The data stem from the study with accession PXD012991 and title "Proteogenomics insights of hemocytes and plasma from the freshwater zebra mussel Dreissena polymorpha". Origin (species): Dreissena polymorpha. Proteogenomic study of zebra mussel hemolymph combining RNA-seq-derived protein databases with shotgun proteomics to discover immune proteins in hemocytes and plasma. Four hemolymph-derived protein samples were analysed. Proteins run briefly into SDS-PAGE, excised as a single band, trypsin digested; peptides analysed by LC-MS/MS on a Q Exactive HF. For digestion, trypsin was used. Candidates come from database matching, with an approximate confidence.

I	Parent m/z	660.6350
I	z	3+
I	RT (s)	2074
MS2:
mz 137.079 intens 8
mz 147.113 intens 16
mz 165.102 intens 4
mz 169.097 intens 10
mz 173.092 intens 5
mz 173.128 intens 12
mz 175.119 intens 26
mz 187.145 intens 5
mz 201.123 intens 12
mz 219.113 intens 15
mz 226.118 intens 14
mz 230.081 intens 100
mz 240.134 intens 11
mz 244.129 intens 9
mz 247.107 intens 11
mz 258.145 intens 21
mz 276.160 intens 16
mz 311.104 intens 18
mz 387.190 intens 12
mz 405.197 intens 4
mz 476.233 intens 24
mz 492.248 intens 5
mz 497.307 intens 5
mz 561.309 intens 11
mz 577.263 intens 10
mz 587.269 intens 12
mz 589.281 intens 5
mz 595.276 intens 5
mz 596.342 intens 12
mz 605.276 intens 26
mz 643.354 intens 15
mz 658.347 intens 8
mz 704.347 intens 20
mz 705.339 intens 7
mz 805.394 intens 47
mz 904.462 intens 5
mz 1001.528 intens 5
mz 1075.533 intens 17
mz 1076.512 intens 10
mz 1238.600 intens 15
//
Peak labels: 805.39 y7, 605.28 y5, 476.23 y4, 258.15 y2-H2O, 704.35 y6, 311.10 b2, 1075.53 y10, 147.11 y1, 276.16 y2, 1238.60 y11, 587.27 y5-H2O, 201.12 VT internal, 387.19 y3-H2O, 173.13 VT-CO internal, 247.11 b2-CH4SO, 244.13 DK internal, 904.46 y8, 405.20 y3
Top candidate: YM(+15.99)TSDKYGNVTVEAEEK
Chance of being right: 99%
Precursor error: +0.1 ppm
Intensity explained: 50%
Cleavages seen: 11 of 16
From protein: Fascin (DPMN_023724, A0A9D4LMM8)
Organism: Dreissena polymorpha
Precursor neutral mass: 1978.883 Da